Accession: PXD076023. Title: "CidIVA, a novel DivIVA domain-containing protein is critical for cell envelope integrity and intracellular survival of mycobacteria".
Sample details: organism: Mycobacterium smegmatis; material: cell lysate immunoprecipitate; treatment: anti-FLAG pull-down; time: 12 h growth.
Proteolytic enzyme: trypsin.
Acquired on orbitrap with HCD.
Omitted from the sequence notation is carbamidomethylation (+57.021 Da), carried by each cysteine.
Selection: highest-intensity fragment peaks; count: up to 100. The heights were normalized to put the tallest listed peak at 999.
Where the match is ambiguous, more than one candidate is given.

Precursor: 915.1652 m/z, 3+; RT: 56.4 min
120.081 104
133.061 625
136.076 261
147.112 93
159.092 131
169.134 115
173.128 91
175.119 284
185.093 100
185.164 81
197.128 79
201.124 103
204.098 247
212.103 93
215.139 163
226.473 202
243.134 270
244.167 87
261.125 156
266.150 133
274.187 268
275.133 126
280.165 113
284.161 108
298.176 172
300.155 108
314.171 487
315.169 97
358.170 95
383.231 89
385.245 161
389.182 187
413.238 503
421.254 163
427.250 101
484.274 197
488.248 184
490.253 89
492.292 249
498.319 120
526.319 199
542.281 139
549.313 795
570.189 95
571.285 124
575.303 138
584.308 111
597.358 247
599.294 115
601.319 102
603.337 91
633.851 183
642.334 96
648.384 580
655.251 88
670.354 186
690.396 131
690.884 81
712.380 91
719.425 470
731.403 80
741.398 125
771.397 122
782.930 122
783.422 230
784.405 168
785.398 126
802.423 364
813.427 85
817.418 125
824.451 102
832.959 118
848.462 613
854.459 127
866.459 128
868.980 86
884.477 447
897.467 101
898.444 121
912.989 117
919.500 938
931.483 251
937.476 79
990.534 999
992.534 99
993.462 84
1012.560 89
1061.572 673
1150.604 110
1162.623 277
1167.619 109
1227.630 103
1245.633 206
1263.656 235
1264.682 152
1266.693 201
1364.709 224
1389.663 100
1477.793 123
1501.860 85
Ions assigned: 175.119 = y(1) +R, 274.187 = y(2) +V, 421.254 = y(3) +F, 492.292 = y(4) +A, 549.313 = y(5) +G, 648.384 = y(6) +V, 719.425 = y(7) +A, 848.462 = y(8) +E, 919.500 = y(9) +A, 990.534 = y(10) +A, 1061.572 = y(11) +A, 1162.623 = y(12) +T, 1263.656 = y(13) +T, 1364.709 = y(14) +T, 1477.793 = y(15) +L, 243.134 = b(2) +LE, 314.171 = b(3) +A, 413.238 = b(4) +V, 526.319 = b(5) +L, 597.358 = b(6) +A, 712.380 = b(7) +D, 783.422 = b(8) +A, 884.477 = b(9) +T, 1167.619 = b(12) +PSV, 1266.693 = b(13) +V, 866.459 = b(9)-18, 215.139 = a(2), 385.245 = a(4), 185.093 = internal-PS, 266.150 = internal-PSV-18, 284.161 = internal-PSV, 300.155 = internal-EAV, 383.231 = internal-PSVV, 120.081 = imm. F
Leading candidate: LEAVLADATPSVVLTTTAAAEAVGAFVR
Conf.: 0.99
Competing matches: none
Mods: none; Formula: C122H203N31O40; Monoisotopic mass: 2742.4804 Da; Mass error: -2.4 ppm; Matched intensity: 55%; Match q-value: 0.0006; Precursor neutral mass: 2742.474 Da; Order not fixed by the main ion series: L1-E2, P10-V12